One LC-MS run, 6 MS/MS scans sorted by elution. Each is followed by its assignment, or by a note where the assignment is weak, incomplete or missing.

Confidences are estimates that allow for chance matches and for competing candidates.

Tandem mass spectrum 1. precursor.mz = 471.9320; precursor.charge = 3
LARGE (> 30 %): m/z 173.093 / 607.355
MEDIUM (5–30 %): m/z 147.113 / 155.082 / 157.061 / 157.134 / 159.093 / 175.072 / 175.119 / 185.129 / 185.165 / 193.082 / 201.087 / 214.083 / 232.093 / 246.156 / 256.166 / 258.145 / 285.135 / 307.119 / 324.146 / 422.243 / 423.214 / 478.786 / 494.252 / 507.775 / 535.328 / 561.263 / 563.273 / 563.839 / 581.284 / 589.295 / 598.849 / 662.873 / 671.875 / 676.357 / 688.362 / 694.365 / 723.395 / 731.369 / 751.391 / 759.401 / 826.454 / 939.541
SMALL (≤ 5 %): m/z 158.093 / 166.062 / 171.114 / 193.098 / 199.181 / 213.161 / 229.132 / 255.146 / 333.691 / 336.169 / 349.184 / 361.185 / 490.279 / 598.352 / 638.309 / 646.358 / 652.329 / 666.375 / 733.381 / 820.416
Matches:
#1 AESGILD(-18.01)LRKSSR (confidence 65%)
#2 AESGILDLRKSS(-18.01)R (confidence 10%)
#3 AESGILDLRKS(-18.01)SR (confidence 10%)
Localization is not certain.
Species: Chlamydomonas reinhardtii
Explained peaks, assuming the first:
ion	m/z
y11^2+	607.355
a2	173.093
y8^2+	478.786
y1	175.119
b2	201.087
y10^2+	563.839
y7-17	826.454
int(SGI)	258.145
y7^2+	422.243
y12^2+	671.875
y8-17	939.541
y12-18^2+	662.873
y9^2+	535.328
y11-18^2+	598.352
y1-17	158.093
y3	349.184

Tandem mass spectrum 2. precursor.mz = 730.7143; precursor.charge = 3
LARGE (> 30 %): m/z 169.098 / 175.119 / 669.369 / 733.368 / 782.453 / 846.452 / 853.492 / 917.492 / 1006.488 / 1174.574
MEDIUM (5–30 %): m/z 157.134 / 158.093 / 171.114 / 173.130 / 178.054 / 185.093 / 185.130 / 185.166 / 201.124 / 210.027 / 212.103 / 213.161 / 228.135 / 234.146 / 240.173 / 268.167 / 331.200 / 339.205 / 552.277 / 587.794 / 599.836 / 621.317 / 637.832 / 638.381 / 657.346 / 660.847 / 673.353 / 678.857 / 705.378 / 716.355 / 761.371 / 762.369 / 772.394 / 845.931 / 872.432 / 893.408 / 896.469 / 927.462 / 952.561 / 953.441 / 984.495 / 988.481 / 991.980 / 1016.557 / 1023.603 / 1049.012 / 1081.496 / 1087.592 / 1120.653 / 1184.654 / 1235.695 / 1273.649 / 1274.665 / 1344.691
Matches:
#1 LKQYEADSAPAVALKATM(+15.99)E(-18.01)R (confidence 20%)
#2 LKQYEADSAPAVALKAT(-18.01)M(+15.99)ER (confidence 10%)
Localization is not certain.
Explained peaks, assuming the first:
ion	m/z
y6	733.368
y7	846.452
y6-64	669.369
y8	917.492
y1	175.119
b9	1006.488
y8-64	853.492
y7-64	782.453
int(AP)	169.098
b11	1174.574
y9	1016.557
int(PAV)	268.167
y11	1184.654
int(AL-28)	157.134
b9-18	988.481
y10	1087.592
y1-17	158.093
int(APAV)	339.205
y9-64	952.561
b11^2+	587.794
y10-64	1023.603
b10^2+	552.277
int(AL)	185.130
int(AV)	171.114
b12	1273.649
b6-17	716.355
b13	1344.691
y11-64	1120.653

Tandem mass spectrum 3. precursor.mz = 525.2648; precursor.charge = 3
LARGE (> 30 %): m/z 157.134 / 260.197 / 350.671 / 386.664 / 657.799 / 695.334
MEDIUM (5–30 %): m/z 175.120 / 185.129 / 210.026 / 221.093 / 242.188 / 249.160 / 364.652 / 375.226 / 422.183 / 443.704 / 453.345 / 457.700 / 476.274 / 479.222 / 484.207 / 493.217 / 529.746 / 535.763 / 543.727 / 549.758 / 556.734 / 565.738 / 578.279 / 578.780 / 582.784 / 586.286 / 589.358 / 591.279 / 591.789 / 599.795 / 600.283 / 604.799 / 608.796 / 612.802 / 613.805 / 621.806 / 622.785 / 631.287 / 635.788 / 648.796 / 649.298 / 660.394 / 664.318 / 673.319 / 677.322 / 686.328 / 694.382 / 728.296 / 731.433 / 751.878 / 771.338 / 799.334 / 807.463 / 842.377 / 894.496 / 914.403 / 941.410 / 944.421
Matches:
#1 ALYGLTDAAALTDLK with a calcium ion in place of two protons (+37.947 Da) (unlocalised) (confidence 90%)
Species: Chlamydomonas reinhardtii
Explained peaks:
ion	m/z
a2	157.134
y2	260.197
y13^2+	695.334
y12^2+	613.805
y13-18^2+	686.328
b2	185.129
y12-18^2+	604.799
y4	476.274
y6	660.394
y14^2+	751.878
y3	375.226
y5	589.358
y2-18	242.188
y7	731.433
b9	914.403

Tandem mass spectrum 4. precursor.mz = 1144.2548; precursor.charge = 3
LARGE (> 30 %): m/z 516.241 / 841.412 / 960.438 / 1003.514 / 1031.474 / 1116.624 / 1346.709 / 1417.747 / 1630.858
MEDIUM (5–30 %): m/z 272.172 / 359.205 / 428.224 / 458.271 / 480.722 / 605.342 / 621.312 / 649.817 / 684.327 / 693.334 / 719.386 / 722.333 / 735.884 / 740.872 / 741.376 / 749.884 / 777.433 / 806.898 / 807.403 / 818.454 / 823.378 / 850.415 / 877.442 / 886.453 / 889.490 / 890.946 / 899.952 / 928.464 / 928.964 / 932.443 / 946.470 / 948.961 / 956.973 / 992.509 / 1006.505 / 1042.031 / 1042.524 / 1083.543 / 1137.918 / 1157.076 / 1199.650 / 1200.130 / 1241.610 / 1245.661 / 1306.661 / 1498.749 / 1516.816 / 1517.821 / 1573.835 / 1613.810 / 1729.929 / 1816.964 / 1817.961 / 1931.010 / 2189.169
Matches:
#1 RAAEYMTHAPLGSLNSVGGVATEINAVNFVSPR via the M+2 peak (confidence 99%)
Calculated monoisotopic mass: 3427.7307 Da; Species: Chlamydomonas reinhardtii
Explained peaks:
ion	m/z
b9	1031.474
y16	1630.858
y13	1417.747
b8	960.438
y12	1346.709
b16-18^2+	841.412
b9^2+	516.241
y10	1116.624
b20^2+	1006.505
b16^2+	850.415
y6	719.386
b15^2+ 13C	807.403
y3	359.205
b7	823.378
b15^2+	806.898
b19^2+	956.973
b13-18^2+	684.327
b8^2+	480.722
y11	1245.661
b21^2+ 13C	1042.524
y15	1573.835
y7	818.454
y17	1729.929
y2	272.172
precursor-17^3+	1137.918
b13^2+	693.334
b17^2+	899.952
b17-18^2+	890.946
b6	722.333
b18^2+ 13C	928.964
y5	605.342
b21^2+	1042.031
y8	889.490
y18 13C	1817.961
y14 13C	1517.821
y14	1516.816
b14-18^2+ 13C	741.376
y24^2+	1199.650
a8	932.443
y18	1816.964
b11^2+	621.312
y19	1931.010
b23^2+	1157.076
b18^2+	928.464
b12^2+	649.817
b11	1241.610
b14-18^2+	740.872
b4	428.224
b14^2+	749.884
b14	1498.749
y4	458.271
b22-18^2+	1083.543

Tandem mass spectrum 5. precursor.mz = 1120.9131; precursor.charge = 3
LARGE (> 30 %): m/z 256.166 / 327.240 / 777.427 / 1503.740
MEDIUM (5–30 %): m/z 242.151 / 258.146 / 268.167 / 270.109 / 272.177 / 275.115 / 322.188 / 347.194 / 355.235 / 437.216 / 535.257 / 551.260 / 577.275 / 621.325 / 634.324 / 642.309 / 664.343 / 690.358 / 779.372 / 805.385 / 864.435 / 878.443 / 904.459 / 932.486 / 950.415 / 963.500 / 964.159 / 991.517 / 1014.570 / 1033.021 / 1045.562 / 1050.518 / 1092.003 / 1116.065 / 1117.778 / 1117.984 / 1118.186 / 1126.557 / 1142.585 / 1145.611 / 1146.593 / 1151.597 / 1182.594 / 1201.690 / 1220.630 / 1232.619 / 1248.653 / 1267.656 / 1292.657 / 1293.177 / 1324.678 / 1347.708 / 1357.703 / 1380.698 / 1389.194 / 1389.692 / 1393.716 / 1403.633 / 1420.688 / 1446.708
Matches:
#1 LAAVLDEGGAVLADGM(+15.99)RPFVTDMPVALVGMAEK via the M+1 peak (confidence 80%)
#2 LAAVLDEGGAVLADGMRPFVTDM(+15.99)PVALVGMAEK via the M+1 peak (confidence 10%)
Localization is not certain.
Species: Chlamydomonas reinhardtii
Explained peaks, assuming the first:
ion	m/z
b3	256.166
a4	327.240
y5	535.257
b4	355.235
y28^2+	1446.708
y11	1145.611
y27^2+ 13C	1389.692
y19^2+	1033.021
b20-17^2+	991.517
y26^2+	1324.678
y22^2+	1182.594
y24^2+	1267.656
y6	634.324
int(AAV)	242.151
int(PVA)	268.167
y10	1014.570
y3	347.194
y2-18	258.146
y27^2+	1389.194

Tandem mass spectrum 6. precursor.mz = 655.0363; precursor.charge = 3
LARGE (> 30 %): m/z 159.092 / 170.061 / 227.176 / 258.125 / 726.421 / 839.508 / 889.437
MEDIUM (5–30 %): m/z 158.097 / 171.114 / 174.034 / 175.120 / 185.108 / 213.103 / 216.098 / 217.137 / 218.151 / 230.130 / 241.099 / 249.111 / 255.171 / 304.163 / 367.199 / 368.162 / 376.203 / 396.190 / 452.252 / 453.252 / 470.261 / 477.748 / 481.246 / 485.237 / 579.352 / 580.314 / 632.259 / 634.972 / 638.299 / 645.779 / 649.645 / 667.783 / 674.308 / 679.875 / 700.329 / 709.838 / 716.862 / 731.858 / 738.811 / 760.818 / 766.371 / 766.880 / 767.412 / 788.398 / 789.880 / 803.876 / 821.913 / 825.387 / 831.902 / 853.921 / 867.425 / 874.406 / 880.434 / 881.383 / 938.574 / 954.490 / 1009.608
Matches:
#1 (+42.01)-VITNPTTNAAVIFGYLVK (confidence 35%)
Explained peaks:
ion	m/z
a2	227.176
y7	839.508
y6	726.421
y8	938.574
b2	255.171
y9	1009.608
y5	579.352
int(PTTNA)	485.237
int(IFGY)	481.246
b9	954.490
b4	470.261
int(FGY)	368.162
b4-18	452.252

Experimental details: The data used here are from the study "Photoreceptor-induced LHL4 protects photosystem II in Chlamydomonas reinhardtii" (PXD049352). The material is from Chlamydomonas reinhardtii. The proteins underwent trypsin digestion. Data were collected on Orbitrap Exploris 480.